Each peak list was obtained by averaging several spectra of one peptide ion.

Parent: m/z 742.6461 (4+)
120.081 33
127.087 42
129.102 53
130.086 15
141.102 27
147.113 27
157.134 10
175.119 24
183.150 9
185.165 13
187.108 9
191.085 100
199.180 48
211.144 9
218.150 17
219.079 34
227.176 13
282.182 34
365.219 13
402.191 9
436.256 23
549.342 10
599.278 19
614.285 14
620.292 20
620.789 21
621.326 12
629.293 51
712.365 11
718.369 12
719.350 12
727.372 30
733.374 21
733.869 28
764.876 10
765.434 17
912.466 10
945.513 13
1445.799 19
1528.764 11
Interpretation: M[Oxidation]APALLTGNTIVIKPSEFTPNNAIAFAK + a sodium ion in place of a proton (+21.982 Da) (site open) [very likely]
Peak identities:
- F immonium, 120.081
- y(1)-H2O, 129.102
- y(1)-NH3, 130.086
- y(1), 147.113
- a(2), 191.085
- y(2), 218.150
- b(2), 219.079
- int PAL, 282.182
- y(3), 365.219
- y(4), 436.256
- y(5), 549.342
- y(14)²⁺, 764.876
- y(9), 945.513

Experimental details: Species: Escherichia coli. Fragmentation was done with HCD.